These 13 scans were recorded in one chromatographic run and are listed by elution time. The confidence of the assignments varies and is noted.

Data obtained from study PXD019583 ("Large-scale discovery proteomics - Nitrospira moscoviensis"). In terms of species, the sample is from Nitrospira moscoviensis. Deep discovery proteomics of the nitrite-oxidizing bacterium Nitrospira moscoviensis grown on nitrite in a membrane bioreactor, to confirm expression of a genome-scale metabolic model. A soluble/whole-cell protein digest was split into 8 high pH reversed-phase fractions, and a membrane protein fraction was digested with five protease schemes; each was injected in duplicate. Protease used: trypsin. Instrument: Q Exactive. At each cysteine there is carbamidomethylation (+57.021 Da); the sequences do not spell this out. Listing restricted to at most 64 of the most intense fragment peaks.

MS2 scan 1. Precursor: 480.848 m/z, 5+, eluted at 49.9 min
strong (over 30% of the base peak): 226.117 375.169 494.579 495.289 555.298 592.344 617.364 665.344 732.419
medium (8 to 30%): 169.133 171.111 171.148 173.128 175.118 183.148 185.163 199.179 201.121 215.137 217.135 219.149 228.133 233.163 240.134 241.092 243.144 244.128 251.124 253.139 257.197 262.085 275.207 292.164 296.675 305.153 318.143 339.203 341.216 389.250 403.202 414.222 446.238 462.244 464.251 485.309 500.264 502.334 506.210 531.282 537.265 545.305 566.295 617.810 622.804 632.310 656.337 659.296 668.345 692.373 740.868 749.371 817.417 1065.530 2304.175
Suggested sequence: DKIHDVFLEHVM(+15.99)QQAPGYKK isolated at M+1
Confidence: strong
Neutral mass: 2399.204 Da (M+1 peak)
Matched peaks:
226.12  b2-18
244.13  b2
257.20  y2-18
275.21  y2
296.68  y5^2
305.15  b5^2
318.14  internal PGY
339.20  b3-18
375.17  internal VM(+15.99)Q
446.24  internal PGYK
495.29  y4
592.34  y5
617.81  b10^2
740.87  b12^2

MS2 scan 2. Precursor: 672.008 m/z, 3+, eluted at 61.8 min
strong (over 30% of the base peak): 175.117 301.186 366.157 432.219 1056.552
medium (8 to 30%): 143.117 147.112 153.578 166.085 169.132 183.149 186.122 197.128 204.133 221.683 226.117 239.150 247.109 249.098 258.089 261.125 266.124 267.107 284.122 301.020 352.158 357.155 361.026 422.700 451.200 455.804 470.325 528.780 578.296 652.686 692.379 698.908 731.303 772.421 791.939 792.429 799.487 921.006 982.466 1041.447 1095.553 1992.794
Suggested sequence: HEPETHLIPCVLNVAAGR isolated at M+1
Confidence: moderate
Neutral mass: 2013.002 Da (M+1 peak)
Matched peaks:
175.12  y1
247.11  b4^2
249.10  b2-18
267.11  b2
357.16  b6-18^2
366.16  b6^2
422.70  b7^2
528.78  y10^2
731.30  b6
799.49  y8
1056.55  y10

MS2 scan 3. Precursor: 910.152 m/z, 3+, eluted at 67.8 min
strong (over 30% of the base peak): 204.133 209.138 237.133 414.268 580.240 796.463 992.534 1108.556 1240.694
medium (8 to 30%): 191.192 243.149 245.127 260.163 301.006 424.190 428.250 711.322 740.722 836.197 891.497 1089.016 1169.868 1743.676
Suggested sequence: HVQVTVVTESGEKELVTTYAAAPIGK isolated at M+1
Confidence: weak
Neutral mass: 2727.434 Da (M+1 peak)
Matched peaks:
204.13  y2
209.14  a2
237.13  b2
414.27  y4
428.25  internal VQVT
992.53  y10

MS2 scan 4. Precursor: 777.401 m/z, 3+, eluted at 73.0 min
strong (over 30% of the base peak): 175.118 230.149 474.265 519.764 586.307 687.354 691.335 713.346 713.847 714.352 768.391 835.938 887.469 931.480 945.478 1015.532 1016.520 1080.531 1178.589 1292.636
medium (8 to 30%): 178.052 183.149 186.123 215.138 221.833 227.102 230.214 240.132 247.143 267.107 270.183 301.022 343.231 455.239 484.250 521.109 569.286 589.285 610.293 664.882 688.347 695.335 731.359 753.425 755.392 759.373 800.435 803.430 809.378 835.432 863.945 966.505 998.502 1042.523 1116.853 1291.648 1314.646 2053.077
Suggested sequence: TKLAQTEHELYQSLTPWQR isolated at M+1
Confidence: very strong
Neutral mass: 2329.181 Da (M+1 peak)
Matched peaks:
175.12  y1
215.14  internal LT
230.15  b2
267.11  internal EH
343.23  b3
455.24  b8^2
519.76  b9^2
569.29  y4-17
586.31  y4
687.35  y5
713.35  b12-17^2
713.85  b12-17^2 isotope
714.35  b12-17^2 2nd isotope
755.39  b7-17
800.44  y6
863.95  b15-17^2
887.47  y7
998.50  y8-17
1015.53  y8
1178.59  y9
1314.65  b11

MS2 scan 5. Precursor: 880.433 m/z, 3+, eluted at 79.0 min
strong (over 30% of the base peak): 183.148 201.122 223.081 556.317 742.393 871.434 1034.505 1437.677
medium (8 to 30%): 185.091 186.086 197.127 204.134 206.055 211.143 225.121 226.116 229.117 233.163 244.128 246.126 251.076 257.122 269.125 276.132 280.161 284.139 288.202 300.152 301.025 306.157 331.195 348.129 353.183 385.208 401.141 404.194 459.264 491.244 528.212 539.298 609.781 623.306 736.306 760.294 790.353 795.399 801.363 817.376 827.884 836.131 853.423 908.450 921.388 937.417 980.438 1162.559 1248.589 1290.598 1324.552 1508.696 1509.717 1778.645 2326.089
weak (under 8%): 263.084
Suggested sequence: IKEVSPEAM(+15.99)TVFQQYEWPGNIR isolated at M+1
Confidence: strong
Neutral mass: 2638.277 Da (M+1 peak)
Matched peaks:
288.20  y2
459.26  y4
539.30  y5-17
556.32  y5
742.39  y6
853.42  y7-18
871.43  y7
1034.51  y8
1162.56  y9
1290.60  y10
1437.68  y11

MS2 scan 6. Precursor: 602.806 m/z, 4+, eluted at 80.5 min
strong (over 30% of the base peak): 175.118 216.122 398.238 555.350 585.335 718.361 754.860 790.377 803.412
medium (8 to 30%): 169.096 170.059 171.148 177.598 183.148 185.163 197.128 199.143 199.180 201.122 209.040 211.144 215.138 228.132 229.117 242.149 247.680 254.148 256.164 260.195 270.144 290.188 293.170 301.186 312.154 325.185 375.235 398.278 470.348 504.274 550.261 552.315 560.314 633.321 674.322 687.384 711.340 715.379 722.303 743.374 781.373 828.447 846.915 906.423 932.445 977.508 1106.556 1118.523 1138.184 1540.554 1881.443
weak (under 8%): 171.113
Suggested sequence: KVDLVCIASFRPDCLEEVTR isolated at M+1
Confidence: very strong
Neutral mass: 2407.195 Da (M+1 peak)
Matched peaks:
175.12  y1
211.14  b2-17
325.19  b3-18
375.24  y3
504.27  y4
555.35  b5
633.32  y5
687.38  a6
711.34  y11^2
715.38  b6
754.86  y12^2
781.37  y13-18^2
790.38  y13^2
846.92  y14^2
906.42  y7
1118.52  y9

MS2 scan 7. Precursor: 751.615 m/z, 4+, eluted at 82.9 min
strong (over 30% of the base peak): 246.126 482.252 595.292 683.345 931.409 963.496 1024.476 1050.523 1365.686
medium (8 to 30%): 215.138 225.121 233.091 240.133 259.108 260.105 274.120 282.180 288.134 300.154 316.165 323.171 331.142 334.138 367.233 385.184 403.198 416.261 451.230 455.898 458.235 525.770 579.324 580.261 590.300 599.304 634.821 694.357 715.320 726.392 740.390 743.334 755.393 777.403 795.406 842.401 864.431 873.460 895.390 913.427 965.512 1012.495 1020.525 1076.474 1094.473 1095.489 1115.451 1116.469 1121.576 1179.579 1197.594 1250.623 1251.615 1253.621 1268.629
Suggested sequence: YSTPGPAGAEYVAVCLPAFSPATVHRDPA isolated at M+2
Confidence: strong
Neutral mass: 3002.431 Da (M+2 peak)
Matched peaks:
233.09  b2-18
246.13  internal CL-28
260.11  internal VC
274.12  internal CL
282.18  internal LPA
316.17  internal PAF
323.17  internal PGPA
331.14  internal AVC
334.14  b3-18
403.20  internal PAFS
451.23  internal PGPAGA
455.90  y13^3
458.24  y4
482.25  y9^2
525.77  y10^2
590.30  y11-18^2
595.29  y5
599.30  y11^2
634.82  y12^2
683.35  y13^2
694.36  y6
777.40  y7-18
795.41  y7
931.41  b10
963.50  y9
1050.52  y10
1076.47  b11-18
1094.47  b11
1179.58  y11-18
1197.59  y11
1250.62  y12-18
1251.62  y12-17
1268.63  y12
1365.69  y13

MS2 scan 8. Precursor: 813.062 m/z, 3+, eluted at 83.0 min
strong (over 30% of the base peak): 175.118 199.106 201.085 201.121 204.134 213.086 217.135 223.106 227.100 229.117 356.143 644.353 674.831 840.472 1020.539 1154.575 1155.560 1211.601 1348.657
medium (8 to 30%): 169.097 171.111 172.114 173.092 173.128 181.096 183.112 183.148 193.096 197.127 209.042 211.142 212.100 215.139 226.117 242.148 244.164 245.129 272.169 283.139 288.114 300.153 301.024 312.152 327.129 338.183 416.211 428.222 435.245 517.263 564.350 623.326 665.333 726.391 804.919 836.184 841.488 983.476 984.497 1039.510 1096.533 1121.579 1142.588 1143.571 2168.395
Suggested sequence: MLPEEVEFIHGPGCPVCVLPR isolated at M+1
Confidence: very strong
Neutral mass: 2436.164 Da (M+1 peak)
Matched peaks:
175.12  y1
212.10  internal GPG
217.14  a2
245.13  b2
272.17  y2
356.14  internal PEE
644.35  y5
674.83  y12^2
726.39  y6-17
804.92  y14^2
840.47  y7
983.48  y17^2
1039.51  y18-17^2
1096.53  y19^2
1154.58  y10
1211.60  y11
1348.66  y12

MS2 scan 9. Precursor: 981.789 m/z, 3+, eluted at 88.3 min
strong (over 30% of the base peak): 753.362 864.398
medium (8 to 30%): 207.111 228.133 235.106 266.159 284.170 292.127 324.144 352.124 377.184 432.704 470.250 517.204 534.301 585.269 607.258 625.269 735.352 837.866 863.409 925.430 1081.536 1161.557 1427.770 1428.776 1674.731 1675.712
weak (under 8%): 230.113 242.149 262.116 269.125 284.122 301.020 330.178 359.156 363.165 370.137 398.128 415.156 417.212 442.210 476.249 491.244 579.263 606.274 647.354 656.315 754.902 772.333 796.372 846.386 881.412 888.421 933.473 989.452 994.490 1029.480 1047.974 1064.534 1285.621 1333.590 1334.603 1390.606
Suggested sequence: YAVGAALGAACYVPEDGDHVGYVMWNR isolated at M+2
Confidence: weak
Neutral mass: 2942.345 Da (M+2 peak)
Matched peaks:
207.11  a2
235.11  b2
606.27  y4
837.87  y14^2
925.43  y7
1161.56  y9
1333.59  y11
1334.60  y11 isotope
1674.73  y14

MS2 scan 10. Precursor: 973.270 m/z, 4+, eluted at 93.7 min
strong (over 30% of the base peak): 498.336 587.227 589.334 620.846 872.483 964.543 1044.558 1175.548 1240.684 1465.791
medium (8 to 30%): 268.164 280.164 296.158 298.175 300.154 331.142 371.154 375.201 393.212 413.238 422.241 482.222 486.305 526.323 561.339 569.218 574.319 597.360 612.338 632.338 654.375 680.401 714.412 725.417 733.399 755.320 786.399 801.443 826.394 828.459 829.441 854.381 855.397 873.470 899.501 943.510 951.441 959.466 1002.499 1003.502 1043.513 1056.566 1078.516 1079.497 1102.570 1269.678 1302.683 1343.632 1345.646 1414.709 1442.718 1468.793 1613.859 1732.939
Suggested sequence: unassigned
Neutral mass: 3889.051 Da

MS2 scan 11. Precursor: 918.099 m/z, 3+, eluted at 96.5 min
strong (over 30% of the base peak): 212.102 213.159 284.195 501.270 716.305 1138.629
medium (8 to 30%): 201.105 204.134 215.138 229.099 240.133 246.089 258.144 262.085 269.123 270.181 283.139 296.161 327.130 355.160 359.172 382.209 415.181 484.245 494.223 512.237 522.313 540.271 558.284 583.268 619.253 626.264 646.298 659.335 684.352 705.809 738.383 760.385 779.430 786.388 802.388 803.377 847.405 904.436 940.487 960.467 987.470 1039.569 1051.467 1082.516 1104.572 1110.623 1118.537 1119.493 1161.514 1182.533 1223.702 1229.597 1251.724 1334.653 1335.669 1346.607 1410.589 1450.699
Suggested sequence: VGLLDADLYGPN(+0.98)IPMMM(+15.99)GSTTGPEQK
Confidence: moderate
Runners-up: VGLLDADLYGPNIPMMM(+15.99)GSTTGPEQK isolated at M+1, very weak
Neutral mass: 2751.275 Da
Matched peaks (first sequence):
258.14  y2-17
270.18  b3
284.20  internal GLL
355.16  internal PEQ
415.18  internal LDAD
484.25  y4-17
501.27  y4
540.27  y5-18
558.28  y5
659.34  y6
684.35  b7
705.81  y13^2
760.39  y7
779.43  b8-18
847.41  y8
904.44  y9
987.47  y10-64
1051.47  y10
1119.49  y21-17^2
1182.53  y11
1229.60  b12
1346.61  y13-64
1410.59  y13

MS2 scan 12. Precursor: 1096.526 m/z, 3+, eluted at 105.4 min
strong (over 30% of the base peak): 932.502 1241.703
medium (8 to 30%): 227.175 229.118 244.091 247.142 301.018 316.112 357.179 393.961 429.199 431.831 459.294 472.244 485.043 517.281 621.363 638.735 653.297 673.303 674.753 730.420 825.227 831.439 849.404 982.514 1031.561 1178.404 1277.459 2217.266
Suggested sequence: SGCSAYDCEFVALAEDLGVPLVTTDQQVLK isolated at M+2
Confidence: weak
Neutral mass: 3286.556 Da (M+2 peak)
Matched peaks:
316.11  internal AED
429.20  internal LAED
621.36  y11^2
730.42  y6
932.50  y8
1031.56  y9
1241.70  y11

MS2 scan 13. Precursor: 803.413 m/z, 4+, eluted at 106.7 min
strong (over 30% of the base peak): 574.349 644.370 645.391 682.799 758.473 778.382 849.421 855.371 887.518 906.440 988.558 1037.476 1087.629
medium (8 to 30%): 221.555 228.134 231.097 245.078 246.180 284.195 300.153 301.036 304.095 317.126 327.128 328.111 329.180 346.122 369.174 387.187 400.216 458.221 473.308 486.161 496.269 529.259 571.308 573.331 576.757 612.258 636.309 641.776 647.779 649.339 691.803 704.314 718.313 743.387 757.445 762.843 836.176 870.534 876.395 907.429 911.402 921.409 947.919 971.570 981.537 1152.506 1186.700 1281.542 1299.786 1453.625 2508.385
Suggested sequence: AAANLAHEAGMDETAASDLALVVTELATNLVK isolated at M+1
Confidence: very strong
Neutral mass: 3209.623 Da (M+1 peak)
Matched peaks:
228.13  internal NL
231.10  internal ET
245.08  internal DE
246.18  y2
284.20  internal ALV
300.15  internal DLA
304.10  internal GMD
328.11  internal DET-18
329.18  internal TNL
346.12  internal DET
387.19  internal ASDL
400.22  internal LATN
473.31  y4
574.35  y5
576.76  b12^2
645.39  y6
649.34  b7
682.80  b14-18^2
691.80  b14^2
718.31  b15-18^2
758.47  y7
762.84  b16^2
778.38  b8
849.42  b9
887.52  y8
906.44  b10
911.40  b19-18^2
988.56  y9
1037.48  b11
1087.63  y10
1152.51  b12
1186.70  y11
1281.54  b13
1299.79  y12
1453.63  b15